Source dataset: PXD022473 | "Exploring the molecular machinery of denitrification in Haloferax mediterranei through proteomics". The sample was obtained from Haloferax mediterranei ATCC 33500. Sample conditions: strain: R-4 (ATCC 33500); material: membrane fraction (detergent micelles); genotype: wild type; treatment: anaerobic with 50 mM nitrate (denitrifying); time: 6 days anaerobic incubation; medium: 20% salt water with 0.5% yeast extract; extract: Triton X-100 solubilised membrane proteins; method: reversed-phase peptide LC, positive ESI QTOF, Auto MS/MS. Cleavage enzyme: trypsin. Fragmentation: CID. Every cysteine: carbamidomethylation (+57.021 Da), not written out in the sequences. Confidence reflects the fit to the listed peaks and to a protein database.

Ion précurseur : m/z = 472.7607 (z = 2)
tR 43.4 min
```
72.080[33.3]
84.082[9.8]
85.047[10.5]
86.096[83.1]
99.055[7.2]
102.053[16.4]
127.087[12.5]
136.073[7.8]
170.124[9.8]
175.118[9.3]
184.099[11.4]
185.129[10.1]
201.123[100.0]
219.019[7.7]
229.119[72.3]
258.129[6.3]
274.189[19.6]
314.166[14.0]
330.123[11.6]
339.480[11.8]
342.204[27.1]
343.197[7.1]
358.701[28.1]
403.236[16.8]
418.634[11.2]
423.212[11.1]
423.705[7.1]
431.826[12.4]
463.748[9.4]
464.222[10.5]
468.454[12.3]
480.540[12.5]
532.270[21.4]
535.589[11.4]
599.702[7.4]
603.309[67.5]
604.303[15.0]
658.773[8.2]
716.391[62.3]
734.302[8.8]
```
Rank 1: DLIAEEVR, 0.99
Mods: none
Elemental formula: C40H69N11O15
Calculated monoisotopic mass: 943.4975 Da
Explained intensity: 68%
Protein match: Isoleucine--tRNA ligase (ileS, M0J5W5)
Observed mass: 943.507 Da
Order taken from the database: D1-L2
Ion assignments: 72.08 (immonium V), 86.10 (immonium L/I), 175.12 (y1), 185.13 (internal-IA), 201.12 (a2), 229.12 (b2), 258.13 (y4-NH3 2+), 274.19 (y2), 342.20 (b3), 358.70 (y6 2+), 403.24 (y3), 463.75 (prec-H2O 2+), 532.27 (y4), 603.31 (y5), 716.39 (y6)